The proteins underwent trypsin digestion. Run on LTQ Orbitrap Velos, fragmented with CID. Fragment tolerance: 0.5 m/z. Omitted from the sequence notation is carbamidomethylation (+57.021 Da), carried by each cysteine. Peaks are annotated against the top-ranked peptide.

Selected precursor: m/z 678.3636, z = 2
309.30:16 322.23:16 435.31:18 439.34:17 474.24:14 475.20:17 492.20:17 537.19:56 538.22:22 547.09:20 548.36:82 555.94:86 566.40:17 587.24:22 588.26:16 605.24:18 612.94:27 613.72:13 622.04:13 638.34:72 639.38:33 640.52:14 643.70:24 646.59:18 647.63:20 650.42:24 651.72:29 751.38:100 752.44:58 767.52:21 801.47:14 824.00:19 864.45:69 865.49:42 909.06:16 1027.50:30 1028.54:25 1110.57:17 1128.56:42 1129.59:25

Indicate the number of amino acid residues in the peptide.
Residue count: 12.

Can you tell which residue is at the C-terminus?
The residue is lysine (K).

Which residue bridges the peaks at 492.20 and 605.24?
With a residue mass of 113.08, leucine or isoleucine (L/I) matches the gap of 113.04.

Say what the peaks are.
537.19 is y5 | 638.34 is y6 | 751.38 is y7 | 864.45 is y8 | 1027.50 is y9 | 1128.56 is y10 | 622.04 is y11 2+ | 492.20 is b4 | 605.24 is b5 | 1110.57 is y10-H2O | 555.94 is y10-H2O 2+ | 612.94 is y11-H2O 2+ | 474.24 is b4-H2O | 475.20 is b4-NH3 | 587.24 is b5-H2O | 801.47 is b7-H2O | 538.22 is y5 iso1 | 639.38 is y6 iso1 | 752.44 is y7 iso1 | 865.49 is y8 iso1 | 1028.54 is y9 iso1 | 1129.59 is y10 iso1

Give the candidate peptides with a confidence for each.
INTYILTGFEGK
Confidence: secure, 99%

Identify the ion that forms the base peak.
That's y7 at m/z 751.38, in other words the last 7 residues (LTGFEGK), charge 1+.

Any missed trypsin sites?
None.

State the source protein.
DNA primase (dnaG, Q601Y9, Mesomycoplasma hyopneumoniae), residues 335 to 346.